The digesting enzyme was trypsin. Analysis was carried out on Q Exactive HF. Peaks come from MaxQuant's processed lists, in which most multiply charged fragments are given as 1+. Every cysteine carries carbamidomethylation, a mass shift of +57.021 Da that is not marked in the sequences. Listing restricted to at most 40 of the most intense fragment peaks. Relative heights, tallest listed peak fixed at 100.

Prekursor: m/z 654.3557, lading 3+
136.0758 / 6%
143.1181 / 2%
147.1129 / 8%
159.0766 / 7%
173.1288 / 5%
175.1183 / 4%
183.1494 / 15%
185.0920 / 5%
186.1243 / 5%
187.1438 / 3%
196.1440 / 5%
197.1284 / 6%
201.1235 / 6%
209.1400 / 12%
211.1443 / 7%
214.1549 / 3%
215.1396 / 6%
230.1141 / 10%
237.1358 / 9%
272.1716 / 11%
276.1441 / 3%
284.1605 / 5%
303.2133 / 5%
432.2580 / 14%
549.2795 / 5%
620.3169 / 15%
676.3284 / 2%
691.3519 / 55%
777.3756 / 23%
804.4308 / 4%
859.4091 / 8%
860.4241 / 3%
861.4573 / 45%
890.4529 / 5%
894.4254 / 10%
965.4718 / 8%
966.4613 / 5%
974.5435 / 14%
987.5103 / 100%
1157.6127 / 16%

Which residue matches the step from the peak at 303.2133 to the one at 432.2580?
Subtraction gives 129.0447, which matches the residue mass of glutamate (E) (129.0426).

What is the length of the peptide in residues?
Length: 19 residues.

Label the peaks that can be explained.
147.11: y(1) +K, 303.21: y(2) +R, 432.26: y(3) +E, 676.33: y(5) +ED, 777.38: y(6) +T, 890.45: y(7) +L, 987.51: y(8) +P, 1157.61: y(10) +GI, 237.14: b(2) +HV, 549.28: b(6), 620.32: b(7) +A, 691.35: b(8) +A, 804.43: b(9) +I, 861.46: b(10) +G, 974.54: b(11) +I, 209.14: a(2), 183.15: int IP-CO, 185.09: int SP, 187.14: int LT-CO, 197.13: int LT-H2O, 211.14: int IP, 215.14: int LT, 284.16: int VSP

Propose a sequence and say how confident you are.
HVSPAGAAIGIPLTEDERK - 99%